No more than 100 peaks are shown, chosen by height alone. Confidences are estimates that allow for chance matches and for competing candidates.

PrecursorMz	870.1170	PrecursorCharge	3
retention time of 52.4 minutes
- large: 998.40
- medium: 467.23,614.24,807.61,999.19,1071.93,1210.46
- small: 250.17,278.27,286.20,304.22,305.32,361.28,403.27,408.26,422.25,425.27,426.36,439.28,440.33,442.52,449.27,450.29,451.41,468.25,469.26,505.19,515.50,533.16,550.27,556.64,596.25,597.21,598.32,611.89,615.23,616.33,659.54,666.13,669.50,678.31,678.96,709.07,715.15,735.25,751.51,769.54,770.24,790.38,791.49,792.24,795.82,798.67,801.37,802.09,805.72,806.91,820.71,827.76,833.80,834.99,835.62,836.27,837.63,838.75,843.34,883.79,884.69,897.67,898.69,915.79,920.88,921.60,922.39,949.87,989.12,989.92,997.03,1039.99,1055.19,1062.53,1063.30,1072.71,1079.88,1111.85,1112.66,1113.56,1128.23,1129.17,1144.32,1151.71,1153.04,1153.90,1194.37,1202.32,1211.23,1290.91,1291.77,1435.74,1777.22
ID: [Acetyl]-M[Oxidation]NYM[Oxidation]PGTASLIEDIDK[iTRAQ8plex]K[iTRAQ8plex] (confidence 99%)
PTMs: acetylation on the N-terminus, oxidation on M1, oxidation on M4, an iTRAQ 8-plex tag on K16 and an iTRAQ 8-plex tag on K17 | Chemical formula: C99[13C]14H186N26[15N]2O37S2 | Calculated mass: 2607.3386 Da | Precursor error: -3.6 ppm | Order taken from the database: P5-A8, S9-D15
Fragment matches: b(2) = 304.22; a(3) = 439.28; b(3) = 467.23; b(3) iso1 = 468.25; b(4)-NH3 = 597.21; b(4)-NH3 iso1 = 598.32; b(4) = 614.24; b(4) iso1 = 615.23; y(14)^3+ = 715.15; y(9)^2+ = 834.99; y(2) = 883.79; y(2) iso1 = 884.69; y(13)-H2O^2+ = 989.12; y(13)^2+ = 998.40; y(14)^2+ = 1071.93; y(15)^2+ = 1153.04; y(16)^2+ = 1210.46

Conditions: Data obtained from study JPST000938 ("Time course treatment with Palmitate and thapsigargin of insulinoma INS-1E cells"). Sample origin: Rattus rattus. The sample: material: INS-1E insulinoma cells; strain: INS-1E. Enzymatic digestion was performed using trypsin. Precursors were fragmented using CID; instrument: LTQ Orbitrap Velos. Low-resolution MS/MS; allow 0.5 m/z on fragment masses.